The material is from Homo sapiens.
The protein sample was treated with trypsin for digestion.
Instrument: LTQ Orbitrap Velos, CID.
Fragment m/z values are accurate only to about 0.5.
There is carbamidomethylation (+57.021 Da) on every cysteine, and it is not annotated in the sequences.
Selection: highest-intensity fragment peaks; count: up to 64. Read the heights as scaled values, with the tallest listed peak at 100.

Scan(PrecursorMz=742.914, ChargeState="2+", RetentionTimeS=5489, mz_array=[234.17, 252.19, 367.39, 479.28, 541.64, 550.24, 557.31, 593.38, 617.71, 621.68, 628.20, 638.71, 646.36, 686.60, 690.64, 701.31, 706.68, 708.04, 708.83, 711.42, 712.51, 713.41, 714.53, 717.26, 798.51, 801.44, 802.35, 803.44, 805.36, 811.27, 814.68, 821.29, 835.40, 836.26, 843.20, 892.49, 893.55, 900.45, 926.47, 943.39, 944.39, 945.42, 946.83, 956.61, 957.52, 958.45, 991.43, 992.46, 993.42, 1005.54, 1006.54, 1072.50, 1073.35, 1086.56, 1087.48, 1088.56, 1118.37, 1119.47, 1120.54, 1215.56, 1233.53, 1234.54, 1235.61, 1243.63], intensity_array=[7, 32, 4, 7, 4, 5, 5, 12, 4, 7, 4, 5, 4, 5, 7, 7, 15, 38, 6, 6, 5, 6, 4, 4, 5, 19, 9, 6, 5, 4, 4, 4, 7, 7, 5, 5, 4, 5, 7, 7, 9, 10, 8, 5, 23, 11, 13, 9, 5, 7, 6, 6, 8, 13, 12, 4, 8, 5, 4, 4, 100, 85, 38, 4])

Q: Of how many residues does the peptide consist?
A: 14 residues long.

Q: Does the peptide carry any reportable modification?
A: Yes. Modification list: a heavy SILAC label on K14.

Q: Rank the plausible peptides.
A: {"LEGVEGVAHIIDPK(+8)": "high, 99%"}

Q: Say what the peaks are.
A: 234.17: y2-18 | 252.19: y2 | 479.28: y9^2 | 557.31: a6 | 593.38: y5 | 713.41: y6-17 | 801.44: y7 | 802.35: y7 isotope | 892.49: b9 | 900.45: y8 | 957.52: y9 | 958.45: y9 isotope | 1005.54: b10 | 1006.54: b10 isotope | 1086.56: y10 | 1215.56: b12-18 | 1233.53: b12 | 1234.54: b12 isotope

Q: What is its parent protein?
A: Cytoplasmic dynein 1 heavy chain 1 (DYNC1H1, Q14204), residues 2244 to 2257.